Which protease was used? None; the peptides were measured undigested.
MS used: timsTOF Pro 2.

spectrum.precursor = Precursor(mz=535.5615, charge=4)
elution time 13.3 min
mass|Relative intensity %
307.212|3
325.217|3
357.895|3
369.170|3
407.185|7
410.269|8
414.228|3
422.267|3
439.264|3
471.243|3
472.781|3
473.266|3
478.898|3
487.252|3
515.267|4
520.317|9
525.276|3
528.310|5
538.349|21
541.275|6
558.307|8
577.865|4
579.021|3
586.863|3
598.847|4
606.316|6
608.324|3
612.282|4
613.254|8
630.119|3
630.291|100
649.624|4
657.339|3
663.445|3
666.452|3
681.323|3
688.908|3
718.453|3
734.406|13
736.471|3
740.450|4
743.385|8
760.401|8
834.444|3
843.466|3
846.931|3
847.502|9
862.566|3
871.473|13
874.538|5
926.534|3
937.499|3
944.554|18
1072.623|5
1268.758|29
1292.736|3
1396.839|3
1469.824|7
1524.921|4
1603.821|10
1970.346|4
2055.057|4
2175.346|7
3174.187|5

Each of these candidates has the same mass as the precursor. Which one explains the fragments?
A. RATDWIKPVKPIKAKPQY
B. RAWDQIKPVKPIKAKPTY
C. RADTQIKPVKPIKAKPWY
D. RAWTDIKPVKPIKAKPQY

(D)
Number of matched b and y ions: 13 for A, 1 for B, 0 for C and 15 for D.

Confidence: 99%
What each peak is:
630.291,b5
1268.758,y11
944.554,y8
871.473,b7
734.406,y6
847.502,y7
410.269,int(PIKA)
613.254,b5-NH3
743.385,b6
407.185,y3
606.316,y5
1072.623,y9
528.310,y9-NH3++
612.282,b5-H2O
577.865,y10-NH3++
515.267,b4
325.217,int(KPV)
1292.736,b11
422.267,int(PVKP)
472.781,y8++
414.228,b3
1396.839,y12
663.445,int(PVKPIK)
525.276,b9-H2O++
843.466,a7